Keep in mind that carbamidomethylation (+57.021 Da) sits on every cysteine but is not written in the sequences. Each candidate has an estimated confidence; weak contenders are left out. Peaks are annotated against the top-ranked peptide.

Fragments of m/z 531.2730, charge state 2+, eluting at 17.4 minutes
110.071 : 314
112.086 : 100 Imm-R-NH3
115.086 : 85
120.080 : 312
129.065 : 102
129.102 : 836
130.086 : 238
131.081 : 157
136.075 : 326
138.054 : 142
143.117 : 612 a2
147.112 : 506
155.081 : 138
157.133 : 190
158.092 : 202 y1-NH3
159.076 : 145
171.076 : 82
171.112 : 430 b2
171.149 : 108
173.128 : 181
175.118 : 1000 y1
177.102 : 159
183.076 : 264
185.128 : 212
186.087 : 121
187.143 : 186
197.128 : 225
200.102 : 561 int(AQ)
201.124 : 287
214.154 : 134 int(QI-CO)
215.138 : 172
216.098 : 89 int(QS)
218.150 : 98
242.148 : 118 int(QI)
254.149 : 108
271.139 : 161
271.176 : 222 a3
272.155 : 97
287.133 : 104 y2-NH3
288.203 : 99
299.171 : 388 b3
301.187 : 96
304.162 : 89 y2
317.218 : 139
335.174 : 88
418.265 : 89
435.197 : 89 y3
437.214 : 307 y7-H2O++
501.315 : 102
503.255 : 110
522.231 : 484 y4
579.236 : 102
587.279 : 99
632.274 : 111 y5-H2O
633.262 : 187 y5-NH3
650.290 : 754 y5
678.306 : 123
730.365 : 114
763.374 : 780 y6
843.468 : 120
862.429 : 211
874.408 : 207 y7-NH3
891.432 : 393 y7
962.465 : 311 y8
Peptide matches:
1) VAQIQSMER | 99%
Cleavages seen: 8 of 8
Order not shown by the fragments: none

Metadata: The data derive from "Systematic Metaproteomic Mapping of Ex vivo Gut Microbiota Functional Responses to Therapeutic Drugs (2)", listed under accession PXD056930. Conditions of this sample: organism: human gut metagenome; material: feces (ex vivo cultured gut microbiota). The digestion used trypsin. Instrument: Orbitrap Exploris 480; fragmentation: HCD.